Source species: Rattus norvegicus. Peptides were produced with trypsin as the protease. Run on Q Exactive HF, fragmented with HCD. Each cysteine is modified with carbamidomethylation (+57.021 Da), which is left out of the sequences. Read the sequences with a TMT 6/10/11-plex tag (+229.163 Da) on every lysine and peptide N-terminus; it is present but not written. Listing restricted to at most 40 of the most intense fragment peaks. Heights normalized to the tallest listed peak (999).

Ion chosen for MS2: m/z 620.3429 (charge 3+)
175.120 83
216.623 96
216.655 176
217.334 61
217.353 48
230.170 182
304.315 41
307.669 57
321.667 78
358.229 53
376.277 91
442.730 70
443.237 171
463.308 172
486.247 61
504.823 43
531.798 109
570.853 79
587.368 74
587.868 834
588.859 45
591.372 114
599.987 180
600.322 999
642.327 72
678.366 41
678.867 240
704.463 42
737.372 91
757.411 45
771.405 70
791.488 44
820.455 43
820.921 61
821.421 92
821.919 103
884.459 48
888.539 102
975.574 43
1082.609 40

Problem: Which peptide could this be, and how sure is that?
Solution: QM[Oxidation]HLESPSLQSK - 99%

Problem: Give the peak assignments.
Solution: 230.170 cleaved tag, 463.308 y2, 591.372 y3, 888.539 y6, 376.277 y1, 321.667 b3++, 642.327 b3, 442.730 b5++, 486.247 b6++, 358.229 b1, 884.459 b5, 791.488 y5, 820.455 b5-CH4SO, 975.574 y7, 704.463 y4

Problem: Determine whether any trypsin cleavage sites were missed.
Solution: There are none.